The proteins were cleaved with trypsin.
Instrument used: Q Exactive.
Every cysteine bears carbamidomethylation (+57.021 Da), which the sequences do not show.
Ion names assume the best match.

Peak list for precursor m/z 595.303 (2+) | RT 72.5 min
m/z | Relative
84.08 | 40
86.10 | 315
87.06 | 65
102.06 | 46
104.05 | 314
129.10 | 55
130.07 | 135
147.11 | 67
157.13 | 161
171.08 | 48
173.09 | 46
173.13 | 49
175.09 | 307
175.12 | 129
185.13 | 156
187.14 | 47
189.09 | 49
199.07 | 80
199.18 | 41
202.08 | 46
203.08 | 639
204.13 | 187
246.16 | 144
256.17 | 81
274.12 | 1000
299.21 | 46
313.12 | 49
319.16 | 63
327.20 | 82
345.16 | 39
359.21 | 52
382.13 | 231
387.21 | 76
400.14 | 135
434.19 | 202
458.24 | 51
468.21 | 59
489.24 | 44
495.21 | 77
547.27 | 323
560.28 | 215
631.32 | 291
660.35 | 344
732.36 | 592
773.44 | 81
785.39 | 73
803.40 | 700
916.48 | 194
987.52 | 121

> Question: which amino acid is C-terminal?
Residue: arginine (R).

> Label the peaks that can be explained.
{"y1 +R": 175.12, "y2 +A": 246.16, "y4 +NE": 489.24, "y5 +A": 560.28, "y6 +A": 631.32, "y7 +T": 732.36, "y8 +A": 803.40, "y9 +L": 916.48, "y10 +A": 987.52, "b2 +MA": 203.08, "b3 +A": 274.12, "b4 +L": 387.21, "b5 +A": 458.24, "y8-H2O": 785.39, "a2": 175.09, "a4": 359.21, "internal-AL-CO": 157.13, "internal-AT": 173.09, "internal-AL": 185.13, "internal-AAL": 256.17, "internal-AALA": 327.20, "imm L/I": 86.10, "imm N": 87.06, "imm E": 102.06, "imm M": 104.05}

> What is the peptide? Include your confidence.
MAALATAANEAR
How sure: 99%

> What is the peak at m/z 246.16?
The m/z 246.16 peak is y2, meaning the last 2 residues (AR), charge 1+.

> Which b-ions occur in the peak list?
b2, b3, b4 and b5.

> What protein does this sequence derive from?
Transketolase (TKT2, B8BTR4, Thalassiosira pseudonana), residues 1 to 12.

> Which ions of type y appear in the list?
y1, y2, y4, y5, y6, y7, y8, y9 and y10.